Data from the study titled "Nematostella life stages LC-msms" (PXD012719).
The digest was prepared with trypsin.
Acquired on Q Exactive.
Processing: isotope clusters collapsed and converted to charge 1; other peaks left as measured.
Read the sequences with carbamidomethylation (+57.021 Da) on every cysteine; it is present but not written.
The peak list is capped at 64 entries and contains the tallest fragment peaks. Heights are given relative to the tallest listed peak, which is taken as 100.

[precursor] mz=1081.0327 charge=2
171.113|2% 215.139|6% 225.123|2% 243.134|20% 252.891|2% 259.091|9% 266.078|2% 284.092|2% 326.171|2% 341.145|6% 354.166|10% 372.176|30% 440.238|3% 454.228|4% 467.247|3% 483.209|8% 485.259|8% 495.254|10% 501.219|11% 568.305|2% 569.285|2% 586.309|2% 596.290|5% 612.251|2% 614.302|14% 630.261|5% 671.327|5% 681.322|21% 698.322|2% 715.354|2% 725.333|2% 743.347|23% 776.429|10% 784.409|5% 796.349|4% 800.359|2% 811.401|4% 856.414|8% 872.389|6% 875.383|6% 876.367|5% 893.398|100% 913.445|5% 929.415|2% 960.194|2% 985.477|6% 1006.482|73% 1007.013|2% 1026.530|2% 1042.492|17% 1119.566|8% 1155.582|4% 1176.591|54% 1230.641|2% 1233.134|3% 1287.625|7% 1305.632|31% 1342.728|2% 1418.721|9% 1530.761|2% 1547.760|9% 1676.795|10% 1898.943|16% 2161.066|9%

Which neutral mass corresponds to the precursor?
The m/z less the proton mass (1.00728), all multiplied by 2, is 2160.051 Da.

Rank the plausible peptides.
IEELEELEGILPDGENSFK
Estimated confidence: 99%
Close rivals: n/a

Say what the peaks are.
171.11	int(GI)
215.14	a2
225.12	b2-H2O
243.13	b2
259.09	int(EE)
326.17	int(LPD)
354.17	b3-H2O
372.18	b3
467.25	b4-H2O
485.26	b4
495.25	y4
501.22	int(EELE)
586.31	a5
596.29	b5-H2O
614.30	b5
681.32	y6
715.35	a6
725.33	b6-H2O
743.35	b6
796.35	y7
875.38	y8-H2O
876.37	y8-NH3
893.40	y8
985.48	b8
1006.48	y9
1042.49	b9
1119.57	y10
1155.58	b10
1176.59	y11
1287.63	y12-H2O
1305.63	y12
1418.72	y13
1547.76	y14
1676.80	y15
2161.07	precursor